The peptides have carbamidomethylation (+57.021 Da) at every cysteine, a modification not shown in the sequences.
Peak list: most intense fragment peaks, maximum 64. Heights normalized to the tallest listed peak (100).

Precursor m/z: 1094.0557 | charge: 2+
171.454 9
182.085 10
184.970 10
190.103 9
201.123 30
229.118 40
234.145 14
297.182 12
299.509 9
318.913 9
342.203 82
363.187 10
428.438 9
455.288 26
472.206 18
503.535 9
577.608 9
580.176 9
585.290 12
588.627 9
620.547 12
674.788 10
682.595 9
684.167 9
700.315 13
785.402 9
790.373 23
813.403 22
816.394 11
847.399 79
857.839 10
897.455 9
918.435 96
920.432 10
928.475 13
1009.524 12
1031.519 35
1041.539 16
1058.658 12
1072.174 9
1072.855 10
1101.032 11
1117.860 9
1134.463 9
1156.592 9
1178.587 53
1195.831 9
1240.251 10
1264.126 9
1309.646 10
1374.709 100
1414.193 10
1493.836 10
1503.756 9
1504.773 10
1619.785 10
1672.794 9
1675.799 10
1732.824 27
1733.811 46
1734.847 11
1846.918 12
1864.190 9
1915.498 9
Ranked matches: {"DIIIGGDEPVFIAGPCAVESK": 0.99}
Molecular formula: C97H155N23O32S
Matched intensity: 58%
Bond coverage: 13 of 20
Protein match: Phospho-2-dehydro-3-deoxyheptonate aldolase (aroF, A0A916NUH4)
Position in protein: 92-112
Annotation: 201.123 = a2; 229.118 = b2; 234.145 = y2; 342.203 = b3; 363.187 = y3; 455.288 = b4; 785.402 = a8; 790.373 = y7; 813.403 = b8; 847.399 = y8; 918.435 = y9; 1009.524 = b10; 1031.519 = y10; 1156.592 = b11; 1178.587 = y11; 1374.709 = y13; 1503.756 = y14; 1675.799 = y16; 1732.824 = y17

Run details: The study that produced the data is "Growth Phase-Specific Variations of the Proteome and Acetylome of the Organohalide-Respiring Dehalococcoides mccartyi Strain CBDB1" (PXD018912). The sample comes from Dehalococcoides mccartyi CBDB1. Sample details: strain: CBDB1; material: cells; medium: carbonate-buffered synthetic medium with acetate, hydrogen and 1,2,3-trichlorobenzene. The protein sample was treated with trypsin for digestion.